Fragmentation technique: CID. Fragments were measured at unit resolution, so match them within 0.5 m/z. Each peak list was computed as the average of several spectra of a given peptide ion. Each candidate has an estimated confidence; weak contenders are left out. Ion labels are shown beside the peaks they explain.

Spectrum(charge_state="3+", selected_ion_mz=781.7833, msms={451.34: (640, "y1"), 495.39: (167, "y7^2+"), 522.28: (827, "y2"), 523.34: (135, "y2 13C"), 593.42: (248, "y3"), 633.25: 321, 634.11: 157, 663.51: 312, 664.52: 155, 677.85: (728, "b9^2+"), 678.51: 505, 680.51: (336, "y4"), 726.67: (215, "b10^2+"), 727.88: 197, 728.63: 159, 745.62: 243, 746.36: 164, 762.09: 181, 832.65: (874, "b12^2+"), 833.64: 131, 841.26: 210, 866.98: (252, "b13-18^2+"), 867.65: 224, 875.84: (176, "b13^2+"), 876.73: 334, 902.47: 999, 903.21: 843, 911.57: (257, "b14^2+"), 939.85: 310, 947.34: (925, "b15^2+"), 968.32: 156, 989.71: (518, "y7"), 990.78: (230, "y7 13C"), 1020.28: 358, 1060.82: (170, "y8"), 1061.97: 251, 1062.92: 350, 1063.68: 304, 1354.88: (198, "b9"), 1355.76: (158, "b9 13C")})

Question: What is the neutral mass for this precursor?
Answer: M = (m/z − 1.00728) × 3 = 2342.328 Da.

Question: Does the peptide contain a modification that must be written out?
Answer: Yes, it carries an iTRAQ 8-plex tag on the N-terminus and an iTRAQ 8-plex tag on K16.

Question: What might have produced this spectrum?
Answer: [+304.2054]-IHFMLSSYAPVISAAK[+304.2054] 99%

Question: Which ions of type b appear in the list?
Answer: b9, b10, b12, b13, b14 and b15.

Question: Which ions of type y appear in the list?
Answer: y1, y2, y3, y4, y7 and y8.

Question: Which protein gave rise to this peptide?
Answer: Tubulin alpha-5 chain (TUBA5, B9DHQ0), residues 265 to 280; number of other genes with the same peptide: 1.

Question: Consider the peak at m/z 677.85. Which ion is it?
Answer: For m/z 677.85, the assignment is b9^2+: the first 9 residues (IHFMLSSYA), charge 2+.